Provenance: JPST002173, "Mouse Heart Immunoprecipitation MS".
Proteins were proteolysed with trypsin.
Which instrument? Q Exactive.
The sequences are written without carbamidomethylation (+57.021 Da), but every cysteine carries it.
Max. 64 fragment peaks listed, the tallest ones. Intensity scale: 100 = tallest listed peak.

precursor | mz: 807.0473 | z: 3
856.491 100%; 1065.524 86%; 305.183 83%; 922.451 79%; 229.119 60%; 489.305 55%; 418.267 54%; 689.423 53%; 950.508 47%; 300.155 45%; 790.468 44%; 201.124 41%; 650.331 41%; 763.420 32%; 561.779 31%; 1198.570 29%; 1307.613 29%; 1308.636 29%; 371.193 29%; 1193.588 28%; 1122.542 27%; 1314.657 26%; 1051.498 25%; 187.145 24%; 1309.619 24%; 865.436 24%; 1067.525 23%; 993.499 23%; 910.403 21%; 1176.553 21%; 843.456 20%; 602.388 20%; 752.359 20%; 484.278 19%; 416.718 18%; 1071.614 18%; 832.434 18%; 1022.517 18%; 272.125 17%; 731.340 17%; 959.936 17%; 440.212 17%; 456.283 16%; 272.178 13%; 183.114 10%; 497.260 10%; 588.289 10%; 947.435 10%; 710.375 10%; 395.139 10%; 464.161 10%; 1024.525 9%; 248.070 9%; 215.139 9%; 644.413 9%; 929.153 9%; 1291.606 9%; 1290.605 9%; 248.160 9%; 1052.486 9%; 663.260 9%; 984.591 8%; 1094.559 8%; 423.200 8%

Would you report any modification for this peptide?
No, none to report.

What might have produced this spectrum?
- VEAALSCFSFNQDCTSLAIGTK [99%]

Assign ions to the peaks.
* 1065.524 = y10
* 305.183 = y3
* 229.119 = b2
* 489.305 = y5
* 418.267 = y4
* 689.423 = y7
* 950.508 = y9
* 300.155 = b3
* 790.468 = y8
* 201.124 = a2
* 371.193 = b4
* 1193.588 = y11
* 1051.498 = y19-H2O++
* 1176.553 = y11-NH3
* 602.388 = y6
* 484.278 = b5
* 272.125 = internal-EAA
* 731.340 = b7
* 456.283 = a5
* 588.289 = y11-H2O++
* 947.435 = b9-H2O
* 395.139 = internal-SCF
* 248.070 = internal-SC
* 1291.606 = y12-NH3 isotope
* 1290.605 = y12-NH3
* 248.160 = y2

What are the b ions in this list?
b2, b3, b4, b5 and b7.

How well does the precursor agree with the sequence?
theoretical_mz=807.0471; error=+0.2 ppm.